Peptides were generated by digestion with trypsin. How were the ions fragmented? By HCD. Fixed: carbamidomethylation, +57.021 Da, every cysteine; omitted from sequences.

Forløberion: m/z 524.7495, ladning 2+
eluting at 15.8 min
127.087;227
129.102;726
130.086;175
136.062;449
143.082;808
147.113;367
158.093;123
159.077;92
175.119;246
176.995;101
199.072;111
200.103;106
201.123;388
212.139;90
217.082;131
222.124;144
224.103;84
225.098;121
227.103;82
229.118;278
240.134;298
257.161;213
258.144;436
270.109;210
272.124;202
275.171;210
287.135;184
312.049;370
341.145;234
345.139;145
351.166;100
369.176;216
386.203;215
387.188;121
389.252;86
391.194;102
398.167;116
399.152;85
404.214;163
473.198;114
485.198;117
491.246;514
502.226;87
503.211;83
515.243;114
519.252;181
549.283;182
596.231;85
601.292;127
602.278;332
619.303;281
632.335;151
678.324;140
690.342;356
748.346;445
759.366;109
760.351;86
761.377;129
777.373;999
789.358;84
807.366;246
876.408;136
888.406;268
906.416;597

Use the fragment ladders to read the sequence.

Neutral mass 1047.484 Da (precursor m/z 524.7495, 2+).

Beginning at water plus a proton (19.018), read the y ions from the C-terminus:
y1 147.113: +128.095 = K
y2 275.171: +128.058 = Q
y3 404.214: +129.043 = E
y4 491.246: +87.032 = S
y5 619.303: +128.057 = Q
y6 690.342: +71.039 = A
y7 777.373: +87.031 = S
y8 906.416: +129.043 = E
Going from the last y ion to the whole peptide (MH+): 142.08 = perhaps A + A

The b series is read from the N-terminus and starts from a proton (1.007):
b? 143.082: +142.075 = perhaps A + A
b? 272.124: +129.042 = E

Result: <gap 142.075>ESAQSEQK, incomplete where a mass is shown.

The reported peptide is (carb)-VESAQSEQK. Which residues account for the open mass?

142.075 Da is (carb)-V, whose residues add up to 142.074.
The peptide's calculated mass is 1047.483 Da.

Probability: 0.99
Annotation:
147.113 y1+
275.171 y2+
404.214 y3+
491.246 y4+
619.303 y5+
690.342 y6+
777.373 y7+
906.416 y8+
143.082 b1+
272.124 b2+
129.102 y1-H2O+
130.086 y1-NH3+
257.161 y2-H2O+
258.144 y2-NH3+
386.203 y3-H2O+
387.188 y3-NH3+
601.292 y5-H2O+
602.278 y5-NH3+
759.366 y7-H2O+
760.351 y7-NH3+
888.406 y8-H2O+
341.145 b3-H2O+
159.077 internal SA
199.072 internal ES-H2O
200.103 internal AQ
217.082 internal ES
287.135 internal SAQ
345.139 internal QSE
473.198 internal QSEQ